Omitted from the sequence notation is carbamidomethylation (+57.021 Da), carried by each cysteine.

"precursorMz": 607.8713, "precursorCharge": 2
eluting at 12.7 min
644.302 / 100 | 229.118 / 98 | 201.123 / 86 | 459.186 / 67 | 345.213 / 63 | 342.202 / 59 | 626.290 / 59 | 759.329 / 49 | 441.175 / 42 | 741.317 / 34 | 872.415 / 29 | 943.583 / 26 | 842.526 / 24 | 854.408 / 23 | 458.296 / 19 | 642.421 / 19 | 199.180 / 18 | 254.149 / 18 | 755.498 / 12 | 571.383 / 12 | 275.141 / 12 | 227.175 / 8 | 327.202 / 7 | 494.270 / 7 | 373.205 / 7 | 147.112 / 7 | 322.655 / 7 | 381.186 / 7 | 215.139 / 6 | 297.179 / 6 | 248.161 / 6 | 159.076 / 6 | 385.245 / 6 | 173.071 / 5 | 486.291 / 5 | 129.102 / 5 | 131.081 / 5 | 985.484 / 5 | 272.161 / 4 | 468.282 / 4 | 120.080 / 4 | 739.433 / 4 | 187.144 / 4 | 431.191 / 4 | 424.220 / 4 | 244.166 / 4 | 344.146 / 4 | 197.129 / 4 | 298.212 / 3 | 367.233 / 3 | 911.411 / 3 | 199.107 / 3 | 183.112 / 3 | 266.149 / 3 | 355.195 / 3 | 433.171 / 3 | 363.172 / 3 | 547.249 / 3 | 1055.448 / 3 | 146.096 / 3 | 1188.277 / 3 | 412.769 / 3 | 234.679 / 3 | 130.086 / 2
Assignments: 147.11 y1+ +K, 248.16 y2+ +T, 345.21 y3+ +P, 458.30 y4+ +L, 571.38 y5+ +L, 642.42 y6+ +A, 755.50 y7+ +L, 842.53 y8+ +S, 943.58 y9+ +T, 159.08 b2+ +GT, 272.16 b3+ +L, 373.21 b4+ +T, 129.10 y1-H2O+, 130.09 y1-NH3+, 327.20 y3-H2O+, 412.77 y8-H2O++, 254.15 b3-H2O+, 355.20 b4-H2O+, 739.43 b8-H2O+, 131.08 a2+, 244.17 a3+, 298.21 internal LAL, 385.25 internal SLAL
Top hit: GTLTSLALLPTK
Match probability: 0.99
Modified residues: none
Monoisotopic mass: 1213.7282 Da
Mass error: -0.1 ppm
Intensity explained: 25%
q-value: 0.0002
Observed mass: 1213.728 Da
Residues whose order the peaks leave open: G1-T2

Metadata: Protease: trypsin. Acquisition was done on Orbitrap Fusion Lumos.